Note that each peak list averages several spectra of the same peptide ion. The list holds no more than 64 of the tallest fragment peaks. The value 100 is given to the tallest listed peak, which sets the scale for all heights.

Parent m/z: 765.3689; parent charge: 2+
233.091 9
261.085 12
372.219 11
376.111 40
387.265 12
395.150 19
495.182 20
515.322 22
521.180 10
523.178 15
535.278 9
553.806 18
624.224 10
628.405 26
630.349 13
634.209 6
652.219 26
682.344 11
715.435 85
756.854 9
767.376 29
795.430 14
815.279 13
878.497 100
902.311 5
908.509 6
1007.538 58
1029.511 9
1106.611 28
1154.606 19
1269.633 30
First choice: MEDFEYSLQVLR - firm
Molecular formula: C68H104N16O22S; Theoretical neutral mass: 1528.7232 Da; Cleavages seen: 8 of 11; Residues the ladder does not order: M1-E2, V10-R12
Matched peaks: y3 at 387.27; y4 at 515.32; y5 at 628.41; y6 at 715.44; y7 at 878.50; y8 at 1007.54; y9 at 1154.61; y10 at 1269.63; b2 at 261.09; b3 at 376.11; b4 at 523.18; b5 at 652.22; b6 at 815.28; b7 at 902.31; b5-H2O at 634.21; a2 at 233.09; a4 at 495.18; a5 at 624.22; int. EDFE at 521.18

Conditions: Organism(s): Zea mays. Fragmentation: CID.